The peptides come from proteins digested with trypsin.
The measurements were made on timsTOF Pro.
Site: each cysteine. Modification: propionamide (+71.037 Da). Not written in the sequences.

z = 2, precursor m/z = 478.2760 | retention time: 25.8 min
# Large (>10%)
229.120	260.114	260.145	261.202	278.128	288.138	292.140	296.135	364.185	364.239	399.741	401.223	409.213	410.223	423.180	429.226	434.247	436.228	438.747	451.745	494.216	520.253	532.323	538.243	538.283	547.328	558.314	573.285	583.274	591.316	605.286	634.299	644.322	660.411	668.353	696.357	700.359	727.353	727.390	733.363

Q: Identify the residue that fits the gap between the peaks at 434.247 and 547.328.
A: Subtraction gives 113.081, which matches the residue mass of leucine or isoleucine (L/I) (113.084).

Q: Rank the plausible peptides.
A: GTHILCIK [high, 95%]

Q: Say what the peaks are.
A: b3-H2O = 278.128; b3 = 296.135; ILC internal = 401.223; b4 = 409.213; y3 = 434.247; HILC internal = 538.283; y4 = 547.328; y5 = 660.411; a6 = 668.353; b6 = 696.357

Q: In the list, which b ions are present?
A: b3, b4 and b6.

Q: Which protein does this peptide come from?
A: Pyruvate carboxylase, mitochondrial (PC, P11498), residues 734 to 741.